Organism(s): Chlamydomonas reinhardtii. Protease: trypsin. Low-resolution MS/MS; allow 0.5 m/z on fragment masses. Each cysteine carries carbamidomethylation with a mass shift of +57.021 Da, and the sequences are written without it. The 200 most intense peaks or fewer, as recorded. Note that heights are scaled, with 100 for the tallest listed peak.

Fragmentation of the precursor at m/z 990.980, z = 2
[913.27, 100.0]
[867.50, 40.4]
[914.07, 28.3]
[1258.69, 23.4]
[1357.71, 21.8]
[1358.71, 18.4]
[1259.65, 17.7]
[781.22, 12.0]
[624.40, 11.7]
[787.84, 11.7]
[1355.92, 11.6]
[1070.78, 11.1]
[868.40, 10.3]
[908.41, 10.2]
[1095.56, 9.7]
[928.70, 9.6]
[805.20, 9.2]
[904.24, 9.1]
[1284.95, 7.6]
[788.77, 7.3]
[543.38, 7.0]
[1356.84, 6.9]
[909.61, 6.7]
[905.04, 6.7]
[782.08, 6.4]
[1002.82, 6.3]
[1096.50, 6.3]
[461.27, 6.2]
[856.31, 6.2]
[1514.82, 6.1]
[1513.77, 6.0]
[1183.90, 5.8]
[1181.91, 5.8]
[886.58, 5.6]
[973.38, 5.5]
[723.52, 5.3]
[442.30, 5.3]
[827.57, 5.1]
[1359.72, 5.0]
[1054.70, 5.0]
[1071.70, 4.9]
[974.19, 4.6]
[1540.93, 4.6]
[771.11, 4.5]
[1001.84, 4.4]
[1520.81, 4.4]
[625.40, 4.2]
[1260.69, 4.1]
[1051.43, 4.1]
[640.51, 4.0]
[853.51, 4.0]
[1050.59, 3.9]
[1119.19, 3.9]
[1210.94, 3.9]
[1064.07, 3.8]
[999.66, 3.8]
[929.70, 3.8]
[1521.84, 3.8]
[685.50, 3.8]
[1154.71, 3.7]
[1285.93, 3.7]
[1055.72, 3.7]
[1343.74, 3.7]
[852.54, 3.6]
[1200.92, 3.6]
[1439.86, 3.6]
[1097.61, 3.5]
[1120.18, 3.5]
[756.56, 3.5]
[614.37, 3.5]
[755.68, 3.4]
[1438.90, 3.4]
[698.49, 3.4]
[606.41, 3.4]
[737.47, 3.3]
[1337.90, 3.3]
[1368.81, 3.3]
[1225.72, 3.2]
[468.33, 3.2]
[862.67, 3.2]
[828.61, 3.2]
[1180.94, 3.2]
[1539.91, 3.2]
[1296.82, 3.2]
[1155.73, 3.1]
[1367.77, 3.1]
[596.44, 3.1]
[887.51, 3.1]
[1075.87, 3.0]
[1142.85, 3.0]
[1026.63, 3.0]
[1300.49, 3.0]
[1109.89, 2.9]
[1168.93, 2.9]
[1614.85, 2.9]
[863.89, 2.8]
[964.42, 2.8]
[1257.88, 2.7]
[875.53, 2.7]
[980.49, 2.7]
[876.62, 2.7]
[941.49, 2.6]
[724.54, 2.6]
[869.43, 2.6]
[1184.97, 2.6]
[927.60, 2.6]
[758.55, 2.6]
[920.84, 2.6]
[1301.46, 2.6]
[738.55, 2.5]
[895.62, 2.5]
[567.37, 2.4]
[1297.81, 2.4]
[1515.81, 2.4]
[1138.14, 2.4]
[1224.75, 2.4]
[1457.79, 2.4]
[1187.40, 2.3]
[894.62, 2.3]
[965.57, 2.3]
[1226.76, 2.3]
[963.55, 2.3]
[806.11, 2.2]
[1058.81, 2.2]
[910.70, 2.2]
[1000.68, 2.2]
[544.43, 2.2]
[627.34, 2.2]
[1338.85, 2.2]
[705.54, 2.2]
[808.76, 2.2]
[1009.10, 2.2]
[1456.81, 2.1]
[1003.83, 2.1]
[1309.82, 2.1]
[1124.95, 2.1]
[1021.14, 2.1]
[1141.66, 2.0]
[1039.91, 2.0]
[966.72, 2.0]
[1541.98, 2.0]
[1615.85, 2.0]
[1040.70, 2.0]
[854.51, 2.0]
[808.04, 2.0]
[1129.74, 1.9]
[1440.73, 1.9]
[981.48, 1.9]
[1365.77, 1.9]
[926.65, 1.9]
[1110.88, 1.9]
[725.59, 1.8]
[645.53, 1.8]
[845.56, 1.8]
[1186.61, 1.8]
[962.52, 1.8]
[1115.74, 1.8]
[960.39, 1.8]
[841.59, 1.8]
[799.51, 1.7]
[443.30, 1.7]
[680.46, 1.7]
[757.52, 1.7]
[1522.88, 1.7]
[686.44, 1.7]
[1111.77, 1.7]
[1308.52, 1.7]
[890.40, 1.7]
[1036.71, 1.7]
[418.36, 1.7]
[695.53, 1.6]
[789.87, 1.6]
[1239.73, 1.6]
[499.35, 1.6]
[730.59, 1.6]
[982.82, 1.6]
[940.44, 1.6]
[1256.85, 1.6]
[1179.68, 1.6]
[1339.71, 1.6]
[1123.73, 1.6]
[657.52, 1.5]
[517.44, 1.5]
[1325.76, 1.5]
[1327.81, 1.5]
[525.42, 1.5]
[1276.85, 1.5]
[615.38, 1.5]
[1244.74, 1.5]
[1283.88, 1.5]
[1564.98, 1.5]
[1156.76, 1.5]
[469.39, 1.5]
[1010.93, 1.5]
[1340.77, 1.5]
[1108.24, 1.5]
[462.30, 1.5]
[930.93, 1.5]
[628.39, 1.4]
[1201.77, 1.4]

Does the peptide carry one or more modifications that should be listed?
None.

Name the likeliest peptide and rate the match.
GVPLTGVVYDQDLYGGGDR
Conf.: 99%

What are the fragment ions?
461.27 is y(5); 462.30 is y(5) 13C; 468.33 is b(5); 596.44 is a(7); 624.40 is y(6) or b(7); 705.54 is b(8)-H2O; 723.52 is b(8); 724.54 is b(8) 13C; 737.47 is y(7); 852.54 is y(8); 886.58 is b(9); 887.51 is b(9) 13C; 904.24 is y(17)-H2O(2+); 913.27 is y(17)(2+); 963.55 is y(9)-NH3; 980.49 is y(9); 981.48 is y(9) 13C; 1095.56 is y(10); 1096.50 is y(10) 13C; 1258.69 is y(11); 1259.65 is y(11) 13C; 1357.71 is y(12); 1358.71 is y(12) 13C; 1456.81 is y(13); 1457.79 is y(13) 13C; 1513.77 is y(14); 1514.82 is y(14) 13C; 1520.81 is b(14); 1521.84 is b(14) 13C; 1614.85 is y(15); 1615.85 is y(15) 13C

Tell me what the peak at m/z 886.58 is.
The signal at m/z 886.58 is annotated b(9): the first 9 residues (GVPLTGVVY), charge 1+.

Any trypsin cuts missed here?
It has none.

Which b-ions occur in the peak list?
b5, b8, b9 and b14.